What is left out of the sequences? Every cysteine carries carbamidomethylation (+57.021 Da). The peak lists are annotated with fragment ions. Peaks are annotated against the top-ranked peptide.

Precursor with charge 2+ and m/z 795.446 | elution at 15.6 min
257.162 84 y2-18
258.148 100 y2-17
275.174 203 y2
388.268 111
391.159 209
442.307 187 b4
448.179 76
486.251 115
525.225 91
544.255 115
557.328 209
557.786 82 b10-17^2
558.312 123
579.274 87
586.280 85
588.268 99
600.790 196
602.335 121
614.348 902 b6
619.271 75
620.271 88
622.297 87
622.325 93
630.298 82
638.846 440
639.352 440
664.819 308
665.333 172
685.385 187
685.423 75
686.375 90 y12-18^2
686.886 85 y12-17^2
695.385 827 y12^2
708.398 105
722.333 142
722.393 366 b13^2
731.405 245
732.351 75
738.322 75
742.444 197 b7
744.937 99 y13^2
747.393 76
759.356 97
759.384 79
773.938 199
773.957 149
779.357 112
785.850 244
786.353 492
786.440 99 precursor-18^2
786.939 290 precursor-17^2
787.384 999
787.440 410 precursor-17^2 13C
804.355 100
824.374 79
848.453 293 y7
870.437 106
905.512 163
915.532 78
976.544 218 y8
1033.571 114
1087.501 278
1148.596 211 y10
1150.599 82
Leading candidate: TVKIGDKEYPIAQK
P(correct): 0.75
Next best: TVKIGDKYEPIAQK [0.20]
The peaks leave doubt about the order of one residue pair.
Observed mass: 1588.877 Da

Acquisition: In terms of species, the sample is from Flavobacterium sp. F52. Proteins were subjected to digestion with trypsin. The instrument used was Orbitrap Fusion.